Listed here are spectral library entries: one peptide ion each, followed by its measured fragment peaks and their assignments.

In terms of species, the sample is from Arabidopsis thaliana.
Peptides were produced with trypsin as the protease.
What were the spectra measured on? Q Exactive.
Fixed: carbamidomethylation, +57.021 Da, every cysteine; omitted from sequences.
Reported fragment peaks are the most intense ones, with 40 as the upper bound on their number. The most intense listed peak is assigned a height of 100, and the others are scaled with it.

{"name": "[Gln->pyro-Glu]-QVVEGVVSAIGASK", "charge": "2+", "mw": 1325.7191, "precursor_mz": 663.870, "data": [[310.187, 39], [362.206, 27, "y4"], [439.221, 14, "b4"], [475.290, 15, "y5"], [496.240, 30, "b5"], [546.326, 16, "y6"], [567.325, 9], [595.313, 16, "b6"], [633.362, 52, "y7"], [694.374, 5, "b7"], [732.428, 100, "y8"], [831.493, 10, "y9"], [888.518, 60, "y10"], [999.542, 13, "y11-H2O"], [1017.561, 26, "y11"]]}
Assignment confidence: 0.99

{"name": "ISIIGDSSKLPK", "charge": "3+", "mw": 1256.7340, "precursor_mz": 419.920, "data": [[416.235, 27, "y8++"], [472.777, 40, "y9++"], [475.214, 8], [560.304, 5], [570.293, 12], [572.837, 12, "y11++"], [588.301, 39], [659.409, 15, "y6"], [683.374, 9], [701.387, 26], [774.440, 12, "y7"], [813.443, 6, "y8-H2O"], [831.462, 100, "y8"], [901.502, 5, "b9"], [944.544, 53, "y9"]]}
Assignment confidence: 0.99

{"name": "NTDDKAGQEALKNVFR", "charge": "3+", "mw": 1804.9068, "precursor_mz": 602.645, "data": [[386.215, 6], [424.264, 11, "y7++"], [492.604, 16, "y13+++"], [518.275, 7, "y4-NH3"], [535.299, 55, "y4"], [544.307, 9, "y9-NH3++"], [559.283, 10], [564.631, 40, "y15+++"], [567.956, 21], [572.295, 13], [581.321, 41, "y10++"], [584.964, 11], [590.969, 18], [596.640, 70, "precursor-H2O+++"], [610.301, 12], [616.844, 79, "y11++"], [663.397, 62, "y5"], [674.335, 12], [680.896, 48, "y12++"], [729.884, 9], [731.366, 10], [738.406, 51, "y13++"], [776.481, 37, "y6"], [786.913, 26, "y14-H2O++"], [795.920, 100, "y14++"], [846.436, 26, "y15++"], [847.524, 31, "y7"], [874.419, 22], [976.564, 28, "y8"], [989.450, 30], [1161.642, 47, "y10"], [1232.679, 24, "y11"]]}
Assignment confidence: 0.99